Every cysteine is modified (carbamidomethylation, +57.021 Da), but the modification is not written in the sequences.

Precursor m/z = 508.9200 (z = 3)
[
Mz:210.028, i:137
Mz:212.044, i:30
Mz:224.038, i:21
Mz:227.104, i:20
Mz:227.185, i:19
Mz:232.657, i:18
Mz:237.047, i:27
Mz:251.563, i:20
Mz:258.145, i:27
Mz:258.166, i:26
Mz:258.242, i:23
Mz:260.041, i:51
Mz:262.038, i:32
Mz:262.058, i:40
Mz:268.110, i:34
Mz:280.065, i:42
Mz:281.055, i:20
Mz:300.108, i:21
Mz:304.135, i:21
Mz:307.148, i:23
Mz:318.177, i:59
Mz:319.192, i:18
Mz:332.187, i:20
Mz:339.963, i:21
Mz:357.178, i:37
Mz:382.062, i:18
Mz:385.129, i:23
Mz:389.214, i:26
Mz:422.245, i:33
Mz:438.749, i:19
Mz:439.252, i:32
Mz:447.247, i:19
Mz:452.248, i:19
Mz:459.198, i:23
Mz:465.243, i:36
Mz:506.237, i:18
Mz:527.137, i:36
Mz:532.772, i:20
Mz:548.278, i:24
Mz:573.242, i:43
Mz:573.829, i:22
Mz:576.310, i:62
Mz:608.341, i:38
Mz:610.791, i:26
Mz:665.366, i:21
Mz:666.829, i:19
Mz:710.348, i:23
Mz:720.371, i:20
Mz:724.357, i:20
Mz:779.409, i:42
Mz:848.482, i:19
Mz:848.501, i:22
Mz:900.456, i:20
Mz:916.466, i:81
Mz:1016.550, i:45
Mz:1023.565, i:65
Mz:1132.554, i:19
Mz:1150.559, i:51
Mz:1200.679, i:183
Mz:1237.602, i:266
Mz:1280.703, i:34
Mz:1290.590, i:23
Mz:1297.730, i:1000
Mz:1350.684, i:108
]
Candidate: SSISSFHNSIFGGGK
ID confidence: 0.99
PTMs: none; Elemental formula: C67H101N19O22; Calculated mass: 1523.7369 Da; Precursor mass error: +0.9 ppm; Explained intensity: 24%; Backbone bonds with an ion: 8 of 14; From protein: Serine/threonine-protein kinase Haspin homolog ALK2 (ALK2, P32789); Position in protein: 252-266; Residues the ladder does not order: S5-F6, S9-I10, G12-K15
Peaks accounted for:
[
Mz:210.028, i:137, annotation:unassigned
Mz:212.044, i:30, annotation:unassigned
Mz:224.038, i:21, annotation:unassigned
Mz:227.104, i:20, annotation:unassigned
Mz:227.185, i:19, annotation:unassigned
Mz:232.657, i:18, annotation:unassigned
Mz:237.047, i:27, annotation:unassigned
Mz:251.563, i:20, annotation:unassigned
Mz:258.145, i:27, annotation:unassigned
Mz:258.166, i:26, annotation:unassigned
Mz:258.242, i:23, annotation:unassigned
Mz:260.041, i:51, annotation:unassigned
Mz:262.038, i:32, annotation:unassigned
Mz:262.058, i:40, annotation:unassigned
Mz:268.110, i:34, annotation:unassigned
Mz:280.065, i:42, annotation:unassigned
Mz:281.055, i:20, annotation:unassigned
Mz:300.108, i:21, annotation:unassigned
Mz:304.135, i:21, annotation:unassigned
Mz:307.148, i:23, annotation:unassigned
Mz:318.177, i:59, annotation:y4
Mz:319.192, i:18, annotation:unassigned
Mz:332.187, i:20, annotation:unassigned
Mz:339.963, i:21, annotation:unassigned
Mz:357.178, i:37, annotation:b4-H2O
Mz:382.062, i:18, annotation:unassigned
Mz:385.129, i:23, annotation:unassigned
Mz:389.214, i:26, annotation:unassigned
Mz:422.245, i:33, annotation:unassigned
Mz:438.749, i:19, annotation:unassigned
Mz:439.252, i:32, annotation:unassigned
Mz:447.247, i:19, annotation:unassigned
Mz:452.248, i:19, annotation:unassigned
Mz:459.198, i:23, annotation:internal-SSFH
Mz:465.243, i:36, annotation:y5
Mz:506.237, i:18, annotation:unassigned
Mz:527.137, i:36, annotation:unassigned
Mz:532.772, i:20, annotation:unassigned
Mz:548.278, i:24, annotation:unassigned
Mz:573.242, i:43, annotation:unassigned
Mz:573.829, i:22, annotation:unassigned
Mz:576.310, i:62, annotation:unassigned
Mz:608.341, i:38, annotation:unassigned
Mz:610.791, i:26, annotation:y12-NH3 2+
Mz:665.366, i:21, annotation:y7
Mz:666.829, i:19, annotation:y13-H2O 2+
Mz:710.348, i:23, annotation:y14-H2O 2+
Mz:720.371, i:20, annotation:unassigned
Mz:724.357, i:20, annotation:unassigned
Mz:779.409, i:42, annotation:y8
Mz:848.482, i:19, annotation:unassigned
Mz:848.501, i:22, annotation:unassigned
Mz:900.456, i:20, annotation:unassigned
Mz:916.466, i:81, annotation:y9
Mz:1016.550, i:45, annotation:unassigned
Mz:1023.565, i:65, annotation:unassigned
Mz:1132.554, i:19, annotation:y11-H2O
Mz:1150.559, i:51, annotation:y11
Mz:1200.679, i:183, annotation:unassigned
Mz:1237.602, i:266, annotation:y12
Mz:1280.703, i:34, annotation:unassigned
Mz:1290.590, i:23, annotation:unassigned
Mz:1297.730, i:1000, annotation:unassigned
Mz:1350.684, i:108, annotation:y13
]

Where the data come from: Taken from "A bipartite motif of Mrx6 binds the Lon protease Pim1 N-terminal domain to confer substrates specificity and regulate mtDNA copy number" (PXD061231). Organism of origin: Saccharomyces cerevisiae. Recorded for this sample: material: mitochondria. Digest: trypsin. Data acquired on impact II. These are deconvoluted peaks, so an ion of higher charge, the precursor included, can appear at its 1+ m/z.